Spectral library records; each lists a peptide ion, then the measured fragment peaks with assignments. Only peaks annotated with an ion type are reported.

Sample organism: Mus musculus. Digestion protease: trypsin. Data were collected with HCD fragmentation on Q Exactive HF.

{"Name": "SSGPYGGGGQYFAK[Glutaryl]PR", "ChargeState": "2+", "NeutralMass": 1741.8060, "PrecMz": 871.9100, "ions": [[101.071,0.171,"Q immonium"],[120.081,0.406,"F immonium"],[127.086,0.223,"internal-GP-CO"],[136.075,0.462,"Y immonium"],[155.081,0.358,"internal-GP"],[175.119,0.279,"y1"],[233.128,0.360,"internal-PY-CO"],[261.122,0.114,"internal-PY"],[272.171,1.000,"y2"],[318.144,0.123,"internal-GPY"],[474.197,0.086,"b5-H2O"],[514.297,0.317,"y3"],[585.334,0.304,"y4"],[732.401,0.338,"y5"],[895.464,0.303,"y6"],[1023.522,0.140,"y7"],[1080.542,0.251,"y8"],[1137.568,0.341,"y9"],[1194.589,0.510,"y10"],[1251.607,0.836,"y11"],[1414.662,0.152,"y12"]]}
Probability correct: 0.90